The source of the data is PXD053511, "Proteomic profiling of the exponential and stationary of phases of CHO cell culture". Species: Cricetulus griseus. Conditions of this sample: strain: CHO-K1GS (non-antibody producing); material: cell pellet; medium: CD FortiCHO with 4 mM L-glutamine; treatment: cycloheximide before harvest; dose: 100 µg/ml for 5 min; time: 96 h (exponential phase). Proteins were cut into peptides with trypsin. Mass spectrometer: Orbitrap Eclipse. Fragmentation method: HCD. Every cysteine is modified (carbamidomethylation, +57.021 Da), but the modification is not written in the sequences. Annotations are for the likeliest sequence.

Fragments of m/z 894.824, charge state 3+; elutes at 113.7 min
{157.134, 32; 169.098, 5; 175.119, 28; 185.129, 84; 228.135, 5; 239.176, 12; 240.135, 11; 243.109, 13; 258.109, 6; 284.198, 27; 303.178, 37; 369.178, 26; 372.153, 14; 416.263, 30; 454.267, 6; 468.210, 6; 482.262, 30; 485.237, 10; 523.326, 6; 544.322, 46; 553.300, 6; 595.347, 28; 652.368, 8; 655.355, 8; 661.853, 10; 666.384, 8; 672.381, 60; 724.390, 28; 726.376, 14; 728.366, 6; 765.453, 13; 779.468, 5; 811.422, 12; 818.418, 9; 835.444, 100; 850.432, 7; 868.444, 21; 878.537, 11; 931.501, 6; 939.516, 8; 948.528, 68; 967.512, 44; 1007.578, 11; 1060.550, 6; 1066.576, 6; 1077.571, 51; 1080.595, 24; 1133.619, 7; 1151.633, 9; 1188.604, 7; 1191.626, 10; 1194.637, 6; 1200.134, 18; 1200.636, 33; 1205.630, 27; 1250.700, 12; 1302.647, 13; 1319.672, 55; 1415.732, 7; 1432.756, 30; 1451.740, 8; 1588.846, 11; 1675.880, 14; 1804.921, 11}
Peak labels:
y1 +R 175.119
y2 +Q 303.178
y3 +L 416.263
y4 +Q 544.322
y5 +Q 672.381
y6 +Y 835.444
y7 +L 948.528
y8 +E 1077.571
y9 +Q 1205.630
y10 +N 1319.672
y11 +I 1432.756
y13 +GV 1588.846
y14 +S 1675.880
y15 +E 1804.921
y21++ 1200.134
b2 +AL 185.129
b3 +V 284.198
b6 +PAA 523.326
b7 +E 652.368
b8 +L 765.453
b9 +L 878.537
b10 +E 1007.578
b12 +SG 1151.633
b13 +V 1250.700
y5-NH3 655.355
y6-NH3 818.418
y7-NH3 931.501
y8-NH3 1060.550
y9-NH3 1188.604
y10-NH3 1302.647
y11-NH3 1415.732
y21-NH3++ 1191.626
b12-H2O 1133.619
a2 157.134
internal PA 169.098
internal IN 228.135
internal PAA 240.135
internal NQ 243.109
internal QE 258.109
internal PAAE 369.178
internal NQE 372.153
internal PAAEL 482.262
internal INQE 485.237
internal PAAELL 595.347
y21++ isotope 1200.636
What it could be:
1) ALVPAAELLESGVINQELYQQLQR, probability 99%
Modifications: none
Calculated monoisotopic mass: 2681.4388 Da
Explained intensity: 81%
Bond coverage: 20 of 23
Measured neutral mass: 2681.450 Da
Order not fixed by the main ion series: A1-L2, P4-A6